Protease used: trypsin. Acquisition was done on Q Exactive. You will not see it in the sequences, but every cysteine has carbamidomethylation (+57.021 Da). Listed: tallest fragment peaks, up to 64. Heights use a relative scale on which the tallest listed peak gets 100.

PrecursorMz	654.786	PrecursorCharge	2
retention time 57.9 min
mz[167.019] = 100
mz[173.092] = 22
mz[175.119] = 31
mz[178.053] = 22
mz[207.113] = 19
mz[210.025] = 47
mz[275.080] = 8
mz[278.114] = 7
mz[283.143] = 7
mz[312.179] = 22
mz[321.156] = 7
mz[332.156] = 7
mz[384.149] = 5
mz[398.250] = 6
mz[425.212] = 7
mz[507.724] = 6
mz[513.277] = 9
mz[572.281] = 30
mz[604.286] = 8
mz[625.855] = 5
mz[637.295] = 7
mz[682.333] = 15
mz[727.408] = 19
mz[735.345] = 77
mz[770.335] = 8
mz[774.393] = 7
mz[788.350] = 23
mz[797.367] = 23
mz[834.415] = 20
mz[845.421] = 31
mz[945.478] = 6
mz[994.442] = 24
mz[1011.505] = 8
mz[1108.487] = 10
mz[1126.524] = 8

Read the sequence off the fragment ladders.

The uncharged mass of the precursor at m/z 654.786 (2+) is 1307.557 Da.

In the y series, reading runs from the C-terminus and begins at water plus a proton (19.018):
y1 175.119: +156.101 = R
y3 425.212: +250.093 = possibly S + Y (order not shown)
y4 572.281: +147.069 = F
y5 735.345: +163.064 = Y
y6 834.415: +99.070 = V
y7 994.442: +160.027 = C(+57.02)
y8 1108.487: +114.045 = N
What is left from the last y ion to MH+: 200.08 = possibly A + E (order not shown)

What the steps support is [200.08]NCVYF[250.093]R; they leave the rest open.

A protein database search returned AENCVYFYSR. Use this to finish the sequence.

200.08: AE, 200.080 by calculation
250.093: YS, 250.095 by calculation
Its calculated mass is 1307.560 Da, and the precursor gives 1307.557.

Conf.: 99%
Fragment assignments: y5 at 735.345, y1 at 175.119, y4 at 572.281, y7 at 994.442, a2 at 173.092, y6 at 834.415, y8 at 1108.487, y3 at 425.212